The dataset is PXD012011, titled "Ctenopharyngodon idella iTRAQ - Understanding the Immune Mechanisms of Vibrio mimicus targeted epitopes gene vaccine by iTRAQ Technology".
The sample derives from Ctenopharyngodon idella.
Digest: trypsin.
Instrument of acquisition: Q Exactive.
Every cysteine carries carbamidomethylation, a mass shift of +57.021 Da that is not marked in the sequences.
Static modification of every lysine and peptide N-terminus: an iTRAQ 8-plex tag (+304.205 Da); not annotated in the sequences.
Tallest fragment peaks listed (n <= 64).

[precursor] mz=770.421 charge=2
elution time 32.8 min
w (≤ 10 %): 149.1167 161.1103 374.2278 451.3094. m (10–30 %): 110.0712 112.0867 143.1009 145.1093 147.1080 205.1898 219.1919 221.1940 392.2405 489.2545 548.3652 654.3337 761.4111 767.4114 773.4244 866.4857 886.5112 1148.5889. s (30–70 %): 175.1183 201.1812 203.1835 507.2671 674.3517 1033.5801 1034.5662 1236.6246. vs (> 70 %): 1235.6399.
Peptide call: SDFLVGNQLSR
Certainty: very strong
Theoretical neutral mass: 1538.8360 Da
Share of listed intensity explained: 46%
Bonds covered: 6 of 10
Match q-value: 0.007
Measured neutral mass: 1538.827 Da
Peptide ends: one end was not made by the enzyme
Marked peaks: imm. R-NH3 112.0867; y1 175.1183; b1 392.2405; b2-H2O 489.2545; b2 507.2671; b3 654.3337; y6 674.3517; precursor-H2O^2 761.4111; b4 767.4114; y7 773.4244; b5 866.4857; y8 886.5112; y9 1033.5801; y10 1148.5889